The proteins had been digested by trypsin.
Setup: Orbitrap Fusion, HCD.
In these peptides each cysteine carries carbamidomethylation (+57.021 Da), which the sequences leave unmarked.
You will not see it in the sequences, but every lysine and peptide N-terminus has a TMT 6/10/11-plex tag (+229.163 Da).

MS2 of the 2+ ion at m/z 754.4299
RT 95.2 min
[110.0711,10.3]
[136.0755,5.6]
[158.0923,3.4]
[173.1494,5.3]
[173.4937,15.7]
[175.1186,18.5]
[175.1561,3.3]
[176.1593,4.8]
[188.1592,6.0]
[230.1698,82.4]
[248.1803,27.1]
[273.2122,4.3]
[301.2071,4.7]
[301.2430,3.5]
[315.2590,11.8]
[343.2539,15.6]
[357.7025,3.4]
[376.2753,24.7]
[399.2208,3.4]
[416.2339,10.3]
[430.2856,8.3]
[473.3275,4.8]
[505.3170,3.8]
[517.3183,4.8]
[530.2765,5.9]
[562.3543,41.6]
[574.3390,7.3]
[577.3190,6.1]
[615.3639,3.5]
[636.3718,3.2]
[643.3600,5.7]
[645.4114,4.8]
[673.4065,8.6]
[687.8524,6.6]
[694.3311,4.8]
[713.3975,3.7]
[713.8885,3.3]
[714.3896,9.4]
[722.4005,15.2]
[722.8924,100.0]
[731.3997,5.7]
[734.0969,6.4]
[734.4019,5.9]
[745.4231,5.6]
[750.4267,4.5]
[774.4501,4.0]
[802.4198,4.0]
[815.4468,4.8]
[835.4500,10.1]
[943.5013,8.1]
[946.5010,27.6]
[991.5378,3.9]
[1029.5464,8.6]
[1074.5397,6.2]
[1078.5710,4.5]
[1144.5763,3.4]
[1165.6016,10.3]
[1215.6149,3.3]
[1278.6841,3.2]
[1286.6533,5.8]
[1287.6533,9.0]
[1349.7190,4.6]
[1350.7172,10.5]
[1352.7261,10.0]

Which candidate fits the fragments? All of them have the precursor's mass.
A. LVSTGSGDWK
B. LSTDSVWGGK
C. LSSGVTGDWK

C - LSSGVTGDWK. b and y ions matched to peaks: 7 for A, 5 for B and 14 for C.

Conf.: near certain
Peak identities: 376.2753 [y1]; 562.3543 [y2]; 734.4019 [y4]; 835.4500 [y5]; 991.5378 [y7]; 1078.5710 [y8]; 1165.6016 [y9]; 343.2539 [b1]; 430.2856 [b2]; 517.3183 [b3]; 574.3390 [b4]; 673.4065 [b5]; 774.4501 [b6]; 946.5010 [b8]; 315.2590 [a1]; 645.4114 [a5]; 745.4231 [parent-H2O 2+]; 230.1698 [whole tag]
Probably mixed in: ADNLATQMLM[+15.9949]R/2 at m/z 754.89, with 175.1186 [y1]; 416.2339 [b2]; 530.2765 [b3]; 643.3600 [b4]; 815.4468 [b6]; 943.5013 [b7]; 1074.5397 [b8]